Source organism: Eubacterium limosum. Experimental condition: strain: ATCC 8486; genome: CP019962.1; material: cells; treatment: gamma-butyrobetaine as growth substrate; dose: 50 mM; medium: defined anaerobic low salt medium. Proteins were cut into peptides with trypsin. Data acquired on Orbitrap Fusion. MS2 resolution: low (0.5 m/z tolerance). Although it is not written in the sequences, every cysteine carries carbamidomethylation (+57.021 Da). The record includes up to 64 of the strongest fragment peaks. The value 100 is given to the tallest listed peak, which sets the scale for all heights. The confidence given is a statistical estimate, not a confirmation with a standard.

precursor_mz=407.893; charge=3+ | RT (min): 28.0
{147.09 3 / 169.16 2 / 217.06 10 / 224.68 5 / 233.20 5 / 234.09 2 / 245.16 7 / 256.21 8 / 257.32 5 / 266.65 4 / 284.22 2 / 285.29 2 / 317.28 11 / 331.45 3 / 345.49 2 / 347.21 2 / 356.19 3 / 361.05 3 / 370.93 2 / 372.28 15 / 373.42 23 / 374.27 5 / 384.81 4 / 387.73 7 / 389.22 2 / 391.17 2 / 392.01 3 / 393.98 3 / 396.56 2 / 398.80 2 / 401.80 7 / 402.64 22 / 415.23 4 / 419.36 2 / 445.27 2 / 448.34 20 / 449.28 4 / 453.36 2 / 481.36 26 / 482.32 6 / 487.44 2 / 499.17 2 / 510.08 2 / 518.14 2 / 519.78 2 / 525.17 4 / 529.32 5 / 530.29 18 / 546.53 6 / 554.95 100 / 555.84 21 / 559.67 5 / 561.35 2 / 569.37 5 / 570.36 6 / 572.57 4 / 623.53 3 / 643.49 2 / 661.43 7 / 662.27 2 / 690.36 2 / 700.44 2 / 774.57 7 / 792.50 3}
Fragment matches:
- y1 +K, 147.09
- y3 +GI, 317.28
- y4 +M, 448.34
- y5 +L, 561.35
- y8 2+ +RDE, 481.36
- y9 2+ +F, 554.95
- b5, 661.43
- b6 +L, 774.57
- a2, 233.20
- y4 isotope, 449.28
- b5 isotope, 662.27
Candidate: IFRDELMGIK (prob. 99%)
Modifications: none | Formula: C55H92N14O15S | Bond coverage: 6 of 9 | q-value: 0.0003 | Observed mass: 1220.657 Da | Order not fixed by the main ion series: R3-E5, G8-I9